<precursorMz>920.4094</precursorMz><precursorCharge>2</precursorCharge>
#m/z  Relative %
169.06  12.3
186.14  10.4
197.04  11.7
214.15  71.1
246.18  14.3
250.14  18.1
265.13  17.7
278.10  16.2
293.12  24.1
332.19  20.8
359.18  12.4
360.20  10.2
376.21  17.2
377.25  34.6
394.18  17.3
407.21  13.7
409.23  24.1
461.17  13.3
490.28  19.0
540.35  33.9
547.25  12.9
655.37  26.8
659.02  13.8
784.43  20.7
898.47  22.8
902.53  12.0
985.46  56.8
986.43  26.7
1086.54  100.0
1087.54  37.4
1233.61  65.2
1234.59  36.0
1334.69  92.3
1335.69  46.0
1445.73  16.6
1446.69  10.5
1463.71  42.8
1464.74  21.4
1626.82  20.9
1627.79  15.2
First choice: VNYETFTSNEDMYVK - 99%
Molecular formula: C81H118N18O29S
Precursor error: +0.5 ppm
Explained intensity: 79%
Bond coverage: 12 of 14
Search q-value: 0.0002
Precursor neutral mass: 1838.804 Da
Interpreted peaks: 186.14 -> a(2), 197.04 -> b(2)-NH3, 214.15 -> b(2), 246.18 -> y(2), 359.18 -> b(3)-H2O, 377.25 -> b(3), 409.23 -> y(3), 540.35 -> y(4), 655.37 -> y(5), 659.02 -> y(11)-H2O++, 784.43 -> y(6), 898.47 -> y(7), 985.46 -> y(8), 986.43 -> y(8) isotope, 1086.54 -> y(9), 1087.54 -> y(9) isotope, 1233.61 -> y(10), 1234.59 -> y(10) isotope, 1334.69 -> y(11), 1335.69 -> y(11) isotope, 1445.73 -> y(12)-H2O, 1463.71 -> y(12), 1464.74 -> y(12) isotope, 1626.82 -> y(13), 1627.79 -> y(13) isotope

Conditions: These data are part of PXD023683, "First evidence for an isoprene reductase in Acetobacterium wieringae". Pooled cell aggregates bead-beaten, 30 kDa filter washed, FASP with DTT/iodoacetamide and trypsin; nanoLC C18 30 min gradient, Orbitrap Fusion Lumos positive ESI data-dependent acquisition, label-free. Sample details: organism: enrichment culture (Acetobacterium wieringae and Comamonas sp.); material: cells; medium: H2/bicarbonate minimal medium; treatment: no isoprene; time: 10 days. Digested with trypsin. Spectra were recorded on Orbitrap Fusion Lumos using HCD fragmentation. The fragment scans are low resolution (about ±0.5 m/z).